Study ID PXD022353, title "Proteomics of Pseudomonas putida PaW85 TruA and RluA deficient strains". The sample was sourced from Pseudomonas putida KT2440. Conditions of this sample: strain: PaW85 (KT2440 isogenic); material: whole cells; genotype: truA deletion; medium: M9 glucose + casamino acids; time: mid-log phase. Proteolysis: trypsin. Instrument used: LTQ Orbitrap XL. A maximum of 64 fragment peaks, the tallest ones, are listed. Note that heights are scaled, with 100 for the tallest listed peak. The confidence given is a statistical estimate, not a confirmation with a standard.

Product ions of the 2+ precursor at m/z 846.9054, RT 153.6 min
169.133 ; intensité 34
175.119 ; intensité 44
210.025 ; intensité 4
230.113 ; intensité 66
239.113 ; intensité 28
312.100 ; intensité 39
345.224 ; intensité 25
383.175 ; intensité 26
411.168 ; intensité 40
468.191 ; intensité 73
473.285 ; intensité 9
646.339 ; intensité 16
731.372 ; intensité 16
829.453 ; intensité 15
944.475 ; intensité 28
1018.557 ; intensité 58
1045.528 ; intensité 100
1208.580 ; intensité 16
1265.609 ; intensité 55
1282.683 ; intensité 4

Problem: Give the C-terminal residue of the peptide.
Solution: R, arginine.

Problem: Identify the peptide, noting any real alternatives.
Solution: C(+57.02)APVGYTDDQLQAVR - 0.99

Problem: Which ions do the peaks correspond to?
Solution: [(175.119, "y1"), (345.224, "y3"), (473.285, "y4"), (829.453, "y7"), (944.475, "y8"), (1045.528, "y9"), (1208.580, "y10"), (1265.609, "y11"), (731.372, "y13++")]

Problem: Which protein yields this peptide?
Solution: HIT domain-containing protein (PP_1207, Q88NK0), residues 111 to 125.

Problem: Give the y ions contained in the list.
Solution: y1, y3, y4, y7, y8, y9, y10, y11 and y13.

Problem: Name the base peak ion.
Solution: m/z 1045.528 is due to y9, that is, the last 9 residues (TDDQLQAVR), charge 1+.